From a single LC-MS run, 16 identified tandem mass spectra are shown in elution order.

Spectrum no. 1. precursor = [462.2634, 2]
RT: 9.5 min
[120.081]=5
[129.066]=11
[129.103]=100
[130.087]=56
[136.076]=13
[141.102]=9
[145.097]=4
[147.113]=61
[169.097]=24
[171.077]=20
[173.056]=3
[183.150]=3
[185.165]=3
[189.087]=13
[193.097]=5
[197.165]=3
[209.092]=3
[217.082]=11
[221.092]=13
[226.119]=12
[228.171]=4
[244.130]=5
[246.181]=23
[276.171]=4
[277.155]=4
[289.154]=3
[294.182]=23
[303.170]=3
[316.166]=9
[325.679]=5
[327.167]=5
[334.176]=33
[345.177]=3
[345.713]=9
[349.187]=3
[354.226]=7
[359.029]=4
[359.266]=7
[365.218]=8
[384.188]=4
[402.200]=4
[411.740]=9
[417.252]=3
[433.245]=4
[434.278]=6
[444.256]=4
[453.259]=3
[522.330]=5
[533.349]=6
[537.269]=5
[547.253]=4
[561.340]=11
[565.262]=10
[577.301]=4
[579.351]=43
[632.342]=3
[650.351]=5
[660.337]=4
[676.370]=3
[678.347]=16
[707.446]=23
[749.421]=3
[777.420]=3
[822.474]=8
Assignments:
  147.113 y1 +K
  246.181 y2 +V
  359.266 y3 +L
  522.330 y4 +Y
  579.351 y5 +G
  707.446 y6 +K
  354.226 y6^2+
  822.474 y7 +D
  411.740 y7^2+
  217.082 b2 +TD
  345.177 b3 +K
  402.200 b4 +G
  565.262 b5 +Y
  678.347 b6 +L
  777.420 b7 +V
  129.103 y1-H2O
  130.087 y1-NH3
  228.171 y2-H2O
  345.713 y6-NH3^2+
  327.167 b3-H2O
  384.188 b4-H2O
  547.253 b5-H2O
  660.337 b6-H2O
  189.087 a2
  537.269 a5
  650.351 a6
  749.421 a7
  453.259 prec-H2O^2+
  193.097 internal GY-CO
  221.092 internal GY
  244.130 internal DK
  277.155 internal YL
  334.176 internal GYL
  349.187 internal KGY
  433.245 internal GYLV
  136.076 imm(Y)
Suggested sequence: TDKGYLVK
Posterior probability: 99%
Could also be: nothing close
Matched intensity: 73% | Neutral mass: 922.512 Da | Stretches of unproven order: none

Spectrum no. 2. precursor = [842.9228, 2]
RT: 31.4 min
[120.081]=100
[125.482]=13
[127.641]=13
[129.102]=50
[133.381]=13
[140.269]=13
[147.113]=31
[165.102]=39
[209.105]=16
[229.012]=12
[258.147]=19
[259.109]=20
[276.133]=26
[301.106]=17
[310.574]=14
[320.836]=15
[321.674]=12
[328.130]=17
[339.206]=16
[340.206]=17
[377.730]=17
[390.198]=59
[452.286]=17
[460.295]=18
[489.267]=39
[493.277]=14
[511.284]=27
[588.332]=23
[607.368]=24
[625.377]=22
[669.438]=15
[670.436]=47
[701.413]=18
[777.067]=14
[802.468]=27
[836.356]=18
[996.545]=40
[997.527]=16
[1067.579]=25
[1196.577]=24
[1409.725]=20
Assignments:
  147.113 y1 +K
  390.198 y4 +GGE
  489.267 y5 +V
  588.332 y6 +V
  701.413 y7 +L
  802.468 y8 +T
  996.545 y10 +GH
  1067.579 y11 +A
  1409.725 y15
  276.133 b2 +FQ
  1196.577 b12
  129.102 y1-H2O
  258.147 y2-H2O
  259.109 b2-NH3
  120.081 imm(F)
Suggested sequence: FQGGNNAGHTLVVGGEK
Posterior probability: 99%
Could also be: nothing close
Matched intensity: 52% | Neutral mass: 1683.831 Da | Stretches of unproven order: F1-Q2, G3-N6, G8-H9, G14-E16

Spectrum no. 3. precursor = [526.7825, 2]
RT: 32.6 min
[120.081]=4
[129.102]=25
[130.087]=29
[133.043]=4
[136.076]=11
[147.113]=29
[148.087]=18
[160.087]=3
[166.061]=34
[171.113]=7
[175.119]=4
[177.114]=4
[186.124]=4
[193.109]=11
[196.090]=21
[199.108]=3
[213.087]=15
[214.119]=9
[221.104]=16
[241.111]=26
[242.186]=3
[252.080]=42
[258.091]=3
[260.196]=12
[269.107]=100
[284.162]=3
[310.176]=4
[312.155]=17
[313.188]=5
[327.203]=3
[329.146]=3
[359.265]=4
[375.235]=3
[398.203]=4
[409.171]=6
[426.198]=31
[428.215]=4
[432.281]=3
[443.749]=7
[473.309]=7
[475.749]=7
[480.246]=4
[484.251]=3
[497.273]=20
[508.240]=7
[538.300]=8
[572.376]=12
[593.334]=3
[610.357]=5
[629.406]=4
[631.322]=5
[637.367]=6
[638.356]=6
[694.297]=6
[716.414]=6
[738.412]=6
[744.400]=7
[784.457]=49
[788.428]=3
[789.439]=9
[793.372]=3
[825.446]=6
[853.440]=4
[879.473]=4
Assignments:
  147.113 y1 +K
  260.196 y2 +L
  359.265 y3 +V
  473.309 y4 +N
  572.376 y5 +V
  784.457 y7 +PD
  269.107 b2 +MH
  694.297 b6
  793.372 b7 +V
  129.102 y1-H2O
  130.087 y1-NH3
  242.186 y2-H2O
  241.111 a2
  312.155 internal PDV
  313.188 internal VNV
  327.203 internal NVL
  329.146 internal DVN
  426.198 internal PDVN
  428.215 internal DVNV
Suggested sequence: MHPDVNVLK
Posterior probability: 99%
Could also be: nothing close
Matched intensity: 51% | Neutral mass: 1051.550 Da | Stretches of unproven order: M1-H2, P3-D4

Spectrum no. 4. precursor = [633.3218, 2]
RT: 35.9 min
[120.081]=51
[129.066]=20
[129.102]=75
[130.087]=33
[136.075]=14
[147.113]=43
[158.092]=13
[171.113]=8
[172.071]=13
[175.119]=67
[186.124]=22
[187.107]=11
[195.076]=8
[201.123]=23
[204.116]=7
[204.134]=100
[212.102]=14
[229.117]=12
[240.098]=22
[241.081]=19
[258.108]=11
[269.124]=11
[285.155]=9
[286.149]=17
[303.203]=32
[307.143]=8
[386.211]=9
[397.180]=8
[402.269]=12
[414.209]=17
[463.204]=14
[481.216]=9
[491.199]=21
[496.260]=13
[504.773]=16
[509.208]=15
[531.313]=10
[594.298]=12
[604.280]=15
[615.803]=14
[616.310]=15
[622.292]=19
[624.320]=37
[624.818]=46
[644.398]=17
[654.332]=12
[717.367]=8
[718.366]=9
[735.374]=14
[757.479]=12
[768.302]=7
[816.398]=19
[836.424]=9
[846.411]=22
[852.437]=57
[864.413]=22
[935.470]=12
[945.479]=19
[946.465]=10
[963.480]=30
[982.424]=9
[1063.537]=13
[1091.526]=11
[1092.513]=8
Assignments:
  175.119 y1 +R
  654.332 y5
  852.437 y7 +PT
  504.773 y8^2+ +R
  258.108 b2 +QE
  414.209 b3 +R
  816.398 b7
  1091.526 b9 +FQ
  158.092 y1-NH3
  286.149 y2-NH3
  496.260 y8-NH3^2+
  240.098 b2-H2O
  241.081 b2-NH3
  397.180 b3-NH3
  594.298 b5-H2O
  386.211 a3
  1063.537 a9
  624.320 prec-H2O^2+
  120.081 imm(F)
  624.818 prec-H2O^2+ isotope
Suggested sequence: QERPTGFFQR
Posterior probability: 99%
Could also be: nothing close
Matched intensity: 37% | Neutral mass: 1264.629 Da | Stretches of unproven order: Q1-E2, P4-T5, G6-F7, F8-Q9

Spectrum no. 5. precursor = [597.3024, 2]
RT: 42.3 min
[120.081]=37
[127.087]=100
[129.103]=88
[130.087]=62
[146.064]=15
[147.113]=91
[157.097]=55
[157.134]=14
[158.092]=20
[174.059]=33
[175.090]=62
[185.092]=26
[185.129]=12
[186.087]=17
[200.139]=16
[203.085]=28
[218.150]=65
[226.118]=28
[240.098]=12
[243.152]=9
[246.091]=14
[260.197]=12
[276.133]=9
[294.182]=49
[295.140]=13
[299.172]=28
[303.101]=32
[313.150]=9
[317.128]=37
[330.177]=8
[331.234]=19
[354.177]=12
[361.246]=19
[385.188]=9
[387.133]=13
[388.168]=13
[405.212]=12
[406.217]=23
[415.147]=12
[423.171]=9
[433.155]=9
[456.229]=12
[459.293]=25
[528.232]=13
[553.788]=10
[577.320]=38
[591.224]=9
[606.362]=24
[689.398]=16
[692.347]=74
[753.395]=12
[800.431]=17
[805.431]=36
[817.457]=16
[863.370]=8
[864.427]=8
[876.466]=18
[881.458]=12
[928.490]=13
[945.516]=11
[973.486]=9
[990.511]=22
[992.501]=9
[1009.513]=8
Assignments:
  147.113 y1 +K
  218.150 y2 +A
  331.234 y3 +I
  459.293 y5 +GA
  606.362 y6 +F
  753.395 y7 +M[+15.9949]
  881.458 y8 +Q
  1009.513 y9 +Q
  553.788 y10^2+ +P
  185.092 b2 +SP
  313.150 b3 +Q
  863.370 b8
  129.103 y1-H2O
  130.087 y1-NH3
  200.139 y2-H2O
  689.398 y7-CH4SO
  817.457 y8-CH4SO
  864.427 y8-NH3
  945.516 y9-CH4SO
  295.140 b3-H2O
  157.097 a2
  276.133 internal FGA
  354.177 internal PQQ
  423.171 internal QM[+15.9949]F
  120.081 imm(F)
Suggested sequence: SPQQM[+15.9949]FGAIAK
Posterior probability: 99%
Could also be: nothing close
Matched intensity: 42% | Neutral mass: 1192.590 Da | Stretches of unproven order: G7-A8

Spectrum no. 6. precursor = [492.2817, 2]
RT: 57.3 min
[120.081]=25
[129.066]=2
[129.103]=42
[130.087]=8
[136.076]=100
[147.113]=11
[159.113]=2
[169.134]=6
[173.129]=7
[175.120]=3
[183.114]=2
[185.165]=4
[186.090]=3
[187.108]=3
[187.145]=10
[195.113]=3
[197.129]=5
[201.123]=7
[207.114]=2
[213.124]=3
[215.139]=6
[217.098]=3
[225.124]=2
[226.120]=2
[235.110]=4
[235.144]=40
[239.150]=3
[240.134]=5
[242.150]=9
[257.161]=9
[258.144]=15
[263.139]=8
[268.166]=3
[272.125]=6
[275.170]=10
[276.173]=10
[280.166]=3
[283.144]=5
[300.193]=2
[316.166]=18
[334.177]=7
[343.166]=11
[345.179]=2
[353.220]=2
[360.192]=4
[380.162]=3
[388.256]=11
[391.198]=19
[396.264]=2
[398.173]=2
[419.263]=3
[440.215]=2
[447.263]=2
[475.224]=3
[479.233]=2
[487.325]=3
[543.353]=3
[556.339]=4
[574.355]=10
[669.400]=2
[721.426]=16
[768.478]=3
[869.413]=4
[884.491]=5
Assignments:
  147.113 y1 +K
  275.170 y2 +Q
  388.256 y3 +I
  487.325 y4 +V
  574.355 y5 +S
  721.426 y6 +F
  884.491 y7 +Y
  263.139 b2 +VY
  129.103 y1-H2O
  130.087 y1-NH3
  257.161 y2-H2O
  258.144 y2-NH3
  479.233 b4-H2O
  235.144 a2
  159.113 internal SV-CO
  187.108 internal SV
  207.114 internal FS-CO
  217.098 internal FS-H2O
  235.110 internal FS
  242.150 internal IQ
  300.193 internal SVI
  316.166 internal FSV-H2O
  334.177 internal FSV
  380.162 internal YFS-H2O
  398.173 internal YFS
  447.263 internal FSVI
  120.081 imm(F)
  136.076 imm(Y)
Suggested sequence: VYFSVIQK
Posterior probability: 99%
Could also be: nothing close
Matched intensity: 69% | Neutral mass: 982.549 Da | Stretches of unproven order: none

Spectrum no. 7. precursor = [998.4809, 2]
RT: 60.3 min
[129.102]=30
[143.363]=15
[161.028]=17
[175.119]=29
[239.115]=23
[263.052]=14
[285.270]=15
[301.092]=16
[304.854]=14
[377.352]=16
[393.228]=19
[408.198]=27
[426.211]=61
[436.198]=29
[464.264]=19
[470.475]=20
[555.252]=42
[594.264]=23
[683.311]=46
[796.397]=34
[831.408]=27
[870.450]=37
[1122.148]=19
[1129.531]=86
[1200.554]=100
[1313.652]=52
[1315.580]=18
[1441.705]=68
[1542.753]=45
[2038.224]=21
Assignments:
  175.119 y1 +R
  393.228 y3 +AF
  464.264 y4 +A
  870.450 y8
  1129.531 y11 +GSD
  1200.554 y12 +A
  1313.652 y13 +I
  1441.705 y15 +GA
  1542.753 y16 +T
  555.252 b6
  683.311 b8 +GA
  796.397 b9 +I
  831.408 y17-H2O^2+
  436.198 b5-H2O
  594.264 b7-H2O
  239.115 internal HT
Suggested sequence: AASSHTGAIAGSDAAYTAAFR
Posterior probability: 90%
Could also be: nothing close
Matched intensity: 69% | Neutral mass: 1994.947 Da | Stretches of unproven order: A1-H5, G7-A8, G11-D13, A14-T17, A19-F20

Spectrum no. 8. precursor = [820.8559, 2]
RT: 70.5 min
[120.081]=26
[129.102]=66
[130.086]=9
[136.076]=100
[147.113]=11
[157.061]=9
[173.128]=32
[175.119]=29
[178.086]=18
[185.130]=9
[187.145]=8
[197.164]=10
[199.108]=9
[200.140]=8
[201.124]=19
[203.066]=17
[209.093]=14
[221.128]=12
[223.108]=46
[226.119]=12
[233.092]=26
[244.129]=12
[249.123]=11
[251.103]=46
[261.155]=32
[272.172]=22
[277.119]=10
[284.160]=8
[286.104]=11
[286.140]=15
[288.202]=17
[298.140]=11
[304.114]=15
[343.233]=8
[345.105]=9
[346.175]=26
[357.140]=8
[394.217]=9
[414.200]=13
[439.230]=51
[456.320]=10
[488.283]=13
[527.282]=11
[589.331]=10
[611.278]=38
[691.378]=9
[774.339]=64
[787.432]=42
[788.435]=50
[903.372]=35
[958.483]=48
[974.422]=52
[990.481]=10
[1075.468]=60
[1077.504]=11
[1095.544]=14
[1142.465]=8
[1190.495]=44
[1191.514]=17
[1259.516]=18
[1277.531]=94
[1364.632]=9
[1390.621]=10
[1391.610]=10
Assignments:
  175.119 y1 +R
  439.230 y3 +YT
  611.278 y5 +GD
  774.339 y6 +Y
  974.422 y8 +AE
  1075.468 y9 +T
  1190.495 y10 +D
  1277.531 y11 +S
  1390.621 y12 +I
  251.103 b2 +YS
  1259.516 y11-H2O
  233.092 b2-H2O
  346.175 b3-H2O
  223.108 a2
  173.128 internal SI-CO
  201.124 internal SI
  203.066 internal SD
  286.104 internal SDT-H2O
  304.114 internal SDT
  136.076 imm(Y)
Suggested sequence: YSISDTAEYGDYTR
Posterior probability: 99%
Could also be: nothing close
Matched intensity: 53% | Neutral mass: 1639.697 Da | Stretches of unproven order: Y1-S2, A7-E8, G10-D11, Y12-T13

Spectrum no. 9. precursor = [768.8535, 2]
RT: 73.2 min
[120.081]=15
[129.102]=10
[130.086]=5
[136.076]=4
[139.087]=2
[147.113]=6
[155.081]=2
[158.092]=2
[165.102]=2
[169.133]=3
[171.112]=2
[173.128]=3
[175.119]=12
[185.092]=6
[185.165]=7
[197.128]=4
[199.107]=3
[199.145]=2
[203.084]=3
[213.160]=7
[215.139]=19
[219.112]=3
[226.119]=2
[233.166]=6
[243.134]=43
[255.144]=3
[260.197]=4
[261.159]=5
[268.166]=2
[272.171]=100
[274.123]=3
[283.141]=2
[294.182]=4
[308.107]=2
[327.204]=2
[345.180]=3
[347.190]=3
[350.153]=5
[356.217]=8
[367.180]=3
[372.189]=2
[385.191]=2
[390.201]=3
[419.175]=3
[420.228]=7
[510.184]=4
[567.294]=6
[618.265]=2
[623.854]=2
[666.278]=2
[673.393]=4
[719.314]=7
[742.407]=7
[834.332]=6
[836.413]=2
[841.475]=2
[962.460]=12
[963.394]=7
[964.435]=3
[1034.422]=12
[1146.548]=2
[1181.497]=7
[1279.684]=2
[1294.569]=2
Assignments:
  175.119 y1 +R
  272.171 y2 +P
  618.265 y5 +AC[+57.0215]D
  719.314 y6 +T
  834.332 y7 +D
  1034.422 y9 +AE
  1181.497 y10 +F
  1294.569 y11 +L
  243.134 b2 +IE
  356.217 b3 +L
  158.092 y1-NH3
  255.144 y2-NH3
  215.139 a2
  219.112 internal FA
  233.166 internal LF-CO
  261.159 internal LF
  372.189 internal ELF-H2O
  390.201 internal ELF
  120.081 imm(F)
Suggested sequence: IELFAEDTAC[+57.0215]DPR
Posterior probability: 99%
Could also be: nothing close
Matched intensity: 60% | Neutral mass: 1535.692 Da | Stretches of unproven order: I1-E2, A5-E6, A9-D11

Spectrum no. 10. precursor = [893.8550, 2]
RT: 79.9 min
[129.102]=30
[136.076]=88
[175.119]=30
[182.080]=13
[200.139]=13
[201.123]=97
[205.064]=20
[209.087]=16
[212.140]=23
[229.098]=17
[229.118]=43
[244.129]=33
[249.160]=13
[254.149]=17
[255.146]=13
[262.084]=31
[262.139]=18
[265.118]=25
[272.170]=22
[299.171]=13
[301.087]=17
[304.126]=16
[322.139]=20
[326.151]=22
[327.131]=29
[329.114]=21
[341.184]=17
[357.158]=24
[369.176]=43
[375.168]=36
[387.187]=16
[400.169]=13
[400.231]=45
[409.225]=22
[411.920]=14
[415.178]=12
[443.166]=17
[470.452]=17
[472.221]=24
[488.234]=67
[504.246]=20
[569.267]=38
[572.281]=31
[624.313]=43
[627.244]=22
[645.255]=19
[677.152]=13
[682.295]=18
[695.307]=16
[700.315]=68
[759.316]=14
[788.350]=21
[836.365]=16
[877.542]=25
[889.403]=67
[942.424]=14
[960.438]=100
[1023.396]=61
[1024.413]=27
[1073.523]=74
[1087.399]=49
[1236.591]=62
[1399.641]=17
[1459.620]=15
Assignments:
  182.080 y1 +Y
  329.114 y2 +M[+15.9949]
  443.166 y4 +GG
  1087.399 y12
  244.129 b2 +KD
  375.168 b3 +M
  472.221 b4 +P
  569.267 b5 +P
  700.315 b6 +M
  265.118 y2-CH4SO
  322.139 y3-CH4SO
  1023.396 y12-CH4SO
  357.158 b3-H2O
  682.295 b6-H2O
  836.365 b8-H2O
  262.084 internal GGM[+15.9949]
  326.151 internal MPP
  136.076 imm(Y)
Suggested sequence: KDMPPMPGGGMGGMGGM[+15.9949]Y
Posterior probability: 85%
Could also be: nothing close
Matched intensity: 32% | Neutral mass: 1785.695 Da | Stretches of unproven order: K1-D2, P7-M14

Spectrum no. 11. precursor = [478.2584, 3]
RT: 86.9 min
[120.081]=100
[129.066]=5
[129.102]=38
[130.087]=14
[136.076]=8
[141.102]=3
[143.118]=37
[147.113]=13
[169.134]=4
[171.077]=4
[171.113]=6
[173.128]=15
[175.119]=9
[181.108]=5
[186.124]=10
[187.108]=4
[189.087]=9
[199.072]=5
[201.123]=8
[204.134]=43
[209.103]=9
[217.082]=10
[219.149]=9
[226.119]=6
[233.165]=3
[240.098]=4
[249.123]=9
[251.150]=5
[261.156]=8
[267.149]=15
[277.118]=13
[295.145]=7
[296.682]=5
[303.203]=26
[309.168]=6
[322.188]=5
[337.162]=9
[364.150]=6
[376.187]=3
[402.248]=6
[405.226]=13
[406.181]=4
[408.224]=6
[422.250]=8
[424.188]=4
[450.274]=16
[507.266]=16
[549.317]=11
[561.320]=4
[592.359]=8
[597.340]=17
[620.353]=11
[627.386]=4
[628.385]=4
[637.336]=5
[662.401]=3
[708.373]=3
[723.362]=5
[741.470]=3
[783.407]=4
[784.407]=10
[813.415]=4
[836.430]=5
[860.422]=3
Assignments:
  147.113 y1 +K
  204.134 y2 +G
  303.203 y3 +V
  450.274 y4 +F
  597.340 y5 +F
  813.415 y7 +SE
  129.066 b2 +GA
  337.162 b4 +AH
  507.266 b6 +LG
  620.353 b7 +I
  836.430 b9 +SE
  129.102 y1-H2O
  130.087 y1-NH3
  186.124 y2-H2O
  187.108 y2-NH3
  708.373 y6-H2O
  309.168 a4
  592.359 a7
  143.118 internal LG-CO
  171.113 internal LG
  173.128 internal IS-CO
  181.108 internal AH-CO
  189.087 internal SE-CO
  199.072 internal SE-H2O
  201.123 internal IS
  209.103 internal AH
  217.082 internal SE
  249.123 internal EF-CO
  251.150 internal HL
  267.149 internal FF-CO
  277.118 internal EF
  295.145 internal FF
  322.188 internal AHL
  364.150 internal SEF
  424.188 internal EFF
  120.081 imm(F)
Suggested sequence: GAAHLGISEFFVGK
Posterior probability: 99%
Could also be: nothing close
Matched intensity: 76% | Neutral mass: 1431.753 Da | Stretches of unproven order: G1-A2, A3-H4, L5-G6, S8-E9

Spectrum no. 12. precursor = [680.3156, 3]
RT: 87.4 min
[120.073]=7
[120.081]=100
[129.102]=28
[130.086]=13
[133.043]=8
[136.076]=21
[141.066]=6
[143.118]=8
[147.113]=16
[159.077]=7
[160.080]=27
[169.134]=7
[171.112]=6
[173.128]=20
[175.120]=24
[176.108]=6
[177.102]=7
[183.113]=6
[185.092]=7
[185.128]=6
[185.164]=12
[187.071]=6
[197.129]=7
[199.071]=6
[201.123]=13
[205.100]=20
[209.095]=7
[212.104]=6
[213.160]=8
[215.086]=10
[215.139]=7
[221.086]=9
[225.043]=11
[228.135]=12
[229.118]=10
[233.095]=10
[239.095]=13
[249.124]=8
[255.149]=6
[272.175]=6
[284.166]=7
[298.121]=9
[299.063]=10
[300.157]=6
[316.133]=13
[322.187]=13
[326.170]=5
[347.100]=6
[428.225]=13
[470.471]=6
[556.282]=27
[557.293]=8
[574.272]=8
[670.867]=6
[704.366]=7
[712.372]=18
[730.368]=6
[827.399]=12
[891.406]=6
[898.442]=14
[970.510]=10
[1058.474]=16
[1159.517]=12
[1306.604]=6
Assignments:
  147.113 y1 +K
  428.225 y4 +SGH
  556.282 y6 +GA
  712.372 y8 +GV
  827.399 y9 +D
  898.442 y10 +A
  1058.474 y11 +C[+57.0215]
  1159.517 y12 +T
  129.102 y1-H2O
  130.086 y1-NH3
  185.092 b2-CH4SO
  228.135 internal VGA
  347.100 internal C[+57.0215]AD
  120.081 imm(F)
  133.043 imm(C(cam))
Suggested sequence: M[+15.9949]TTVNGLFTC[+57.0215]ADGVGASGHK
Posterior probability: 99%
Could also be: nothing close
Matched intensity: 39% | Neutral mass: 2037.925 Da | Stretches of unproven order: M1-F8, G13-V14, G15-A16, S17-H19

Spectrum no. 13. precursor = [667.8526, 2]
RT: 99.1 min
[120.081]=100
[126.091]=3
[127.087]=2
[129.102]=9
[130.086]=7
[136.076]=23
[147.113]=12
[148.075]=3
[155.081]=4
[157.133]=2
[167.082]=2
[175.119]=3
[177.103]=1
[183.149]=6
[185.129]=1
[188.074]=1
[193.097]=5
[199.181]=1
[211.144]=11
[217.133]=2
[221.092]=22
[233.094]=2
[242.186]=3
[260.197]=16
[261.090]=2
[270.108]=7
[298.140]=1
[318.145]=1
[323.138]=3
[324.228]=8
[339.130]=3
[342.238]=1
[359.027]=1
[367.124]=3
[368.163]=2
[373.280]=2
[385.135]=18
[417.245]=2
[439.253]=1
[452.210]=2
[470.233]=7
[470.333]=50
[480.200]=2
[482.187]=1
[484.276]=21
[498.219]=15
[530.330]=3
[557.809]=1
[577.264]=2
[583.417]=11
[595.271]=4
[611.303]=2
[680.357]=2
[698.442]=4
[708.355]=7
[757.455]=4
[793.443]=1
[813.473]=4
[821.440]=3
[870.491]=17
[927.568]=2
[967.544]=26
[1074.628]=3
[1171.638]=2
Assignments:
  147.113 y1 +K
  260.197 y2 +I
  373.280 y3 +I
  470.333 y4 +P
  583.417 y5 +I
  698.442 y6 +D
  813.473 y7 +D
  870.491 y8 +G
  967.544 y9 +P
  484.276 y9^2+
  557.809 y10^2+ +F
  1171.638 y11 +G
  221.092 b2 +YG
  368.163 b3 +F
  129.102 y1-H2O
  130.086 y1-NH3
  242.186 y2-H2O
  193.097 a2
  127.087 internal PG-CO
  155.081 internal PG
  183.149 internal IP-CO
  211.144 internal IP
  270.108 internal PGD
  324.228 internal IPI
  385.135 internal PGDD
  439.253 internal DIPI
  498.219 internal PGDDI
  595.271 internal PGDDIP
  120.081 imm(F)
  136.076 imm(Y)
Suggested sequence: YGFPGDDIPIIK
Posterior probability: 99%
Could also be: nothing close
Matched intensity: 84% | Neutral mass: 1333.691 Da | Stretches of unproven order: none

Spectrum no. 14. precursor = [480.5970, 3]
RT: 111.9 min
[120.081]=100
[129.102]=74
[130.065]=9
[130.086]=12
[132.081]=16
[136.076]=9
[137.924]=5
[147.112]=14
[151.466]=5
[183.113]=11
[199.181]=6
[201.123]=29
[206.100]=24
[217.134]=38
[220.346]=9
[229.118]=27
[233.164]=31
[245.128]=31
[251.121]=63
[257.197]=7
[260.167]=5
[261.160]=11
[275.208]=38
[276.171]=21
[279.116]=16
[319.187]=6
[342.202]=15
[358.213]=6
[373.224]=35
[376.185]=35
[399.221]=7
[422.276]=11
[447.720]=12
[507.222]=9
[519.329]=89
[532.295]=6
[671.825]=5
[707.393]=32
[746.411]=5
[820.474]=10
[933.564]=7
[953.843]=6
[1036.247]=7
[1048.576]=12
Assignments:
  147.112 y1 +K
  275.208 y2 +K
  422.276 y3 +F
  519.329 y4 +P
  260.167 y4^2+
  707.393 y6 +GM
  820.474 y7 +L
  933.564 y8 +L
  1048.576 y9 +D
  279.116 b2 +MF
  507.222 b4 +LD
  129.102 y1-H2O
  130.086 y1-NH3
  257.197 y2-H2O
  251.121 a2
  201.123 internal LD-CO
  217.134 internal PF-CO
  229.118 internal LD
  233.164 internal FL-CO
  245.128 internal PF
  261.160 internal FL
  276.171 internal FK
  342.202 internal LDL
  373.224 internal PFK
  376.185 internal FLD
  399.221 internal DLLG
  120.081 imm(F)
Suggested sequence: MFLDLLGMPFKK
Posterior probability: 99%
Could also be: nothing close
Matched intensity: 84% | Neutral mass: 1438.769 Da | Stretches of unproven order: M1-F2, G7-M8

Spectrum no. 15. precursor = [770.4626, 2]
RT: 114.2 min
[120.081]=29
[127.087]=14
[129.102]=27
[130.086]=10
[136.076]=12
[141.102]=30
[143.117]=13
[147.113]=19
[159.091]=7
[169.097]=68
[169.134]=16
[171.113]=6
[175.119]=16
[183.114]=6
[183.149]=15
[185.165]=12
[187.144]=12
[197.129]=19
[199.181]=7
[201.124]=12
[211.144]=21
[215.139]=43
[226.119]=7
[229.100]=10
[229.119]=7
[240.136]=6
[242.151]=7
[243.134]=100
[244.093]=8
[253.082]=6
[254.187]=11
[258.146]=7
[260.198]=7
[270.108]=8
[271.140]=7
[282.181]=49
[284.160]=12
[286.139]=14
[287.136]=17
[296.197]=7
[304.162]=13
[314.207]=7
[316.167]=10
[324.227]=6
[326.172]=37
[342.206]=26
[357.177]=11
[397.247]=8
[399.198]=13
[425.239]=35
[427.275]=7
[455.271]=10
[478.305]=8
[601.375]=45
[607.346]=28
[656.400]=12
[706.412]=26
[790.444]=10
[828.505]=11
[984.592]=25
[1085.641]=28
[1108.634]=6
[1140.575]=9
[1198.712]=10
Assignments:
  147.113 y1 +K
  260.198 y2 +I
  601.375 y5 +PML
  828.505 y7 +NL
  984.592 y9 +GV
  1085.641 y10 +T
  243.134 b2 +LE
  342.206 b3 +V
  129.102 y1-H2O
  130.086 y1-NH3
  215.139 a2
  314.207 a3
  240.136 internal TGV-H2O
  258.146 internal TGV
  271.140 internal GVN
  455.271 internal LPML
Suggested sequence: LEVLTGVNLPMLIK
Posterior probability: 99%
Could also be: nothing close
Matched intensity: 34% | Neutral mass: 1538.911 Da | Stretches of unproven order: L1-E2, G6-V7, N8-L9, P10-L12

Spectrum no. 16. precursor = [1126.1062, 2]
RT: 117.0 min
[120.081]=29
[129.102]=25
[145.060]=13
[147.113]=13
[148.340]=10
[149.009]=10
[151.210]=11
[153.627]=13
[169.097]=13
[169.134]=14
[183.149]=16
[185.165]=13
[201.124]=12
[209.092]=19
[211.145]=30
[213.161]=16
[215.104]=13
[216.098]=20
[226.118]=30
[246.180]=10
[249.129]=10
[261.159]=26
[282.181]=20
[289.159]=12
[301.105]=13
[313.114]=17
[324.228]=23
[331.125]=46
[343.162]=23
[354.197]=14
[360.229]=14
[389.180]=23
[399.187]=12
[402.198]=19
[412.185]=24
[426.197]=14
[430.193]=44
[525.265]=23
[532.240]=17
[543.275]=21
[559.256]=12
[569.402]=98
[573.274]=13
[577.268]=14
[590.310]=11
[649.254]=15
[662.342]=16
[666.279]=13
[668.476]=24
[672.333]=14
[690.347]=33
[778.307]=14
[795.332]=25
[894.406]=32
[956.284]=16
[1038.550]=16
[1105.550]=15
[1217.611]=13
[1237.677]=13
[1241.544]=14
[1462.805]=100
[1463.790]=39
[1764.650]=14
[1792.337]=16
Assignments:
  147.113 y1 +K
  246.180 y2 +V
  569.402 y5 +PLI
  668.476 y6 +V
  1237.677 y10
  1462.805 y12 +PQ
  145.060 b2 +SG
  216.098 b3 +A
  331.125 b4 +D
  430.193 b5 +V
  543.275 b6 +L
  690.347 b7 +F
  129.102 y1-H2O
  313.114 b4-H2O
  412.185 b5-H2O
  525.265 b6-H2O
  672.333 b7-H2O
  402.198 a5
  183.149 internal PL-CO
  185.165 internal VL-CO
  211.145 internal PL
  213.161 internal VL
  215.104 internal DV
  226.118 internal PQ
  261.159 internal LF
  324.228 internal PLI
  343.162 internal NEV
  360.229 internal VLF
  389.180 internal PQY
  795.332 internal PQYYNE
  120.081 imm(F)
Suggested sequence: SGADVLFVPQYYNEVPLIVK
Posterior probability: 99%
Could also be: nothing close
Matched intensity: 63% | Neutral mass: 2250.198 Da | Stretches of unproven order: S1-G2, P9-Q10, Y11-E14, P16-I18

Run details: The peptides come from proteins digested with trypsin. Run on Q Exactive, fragmented with HCD.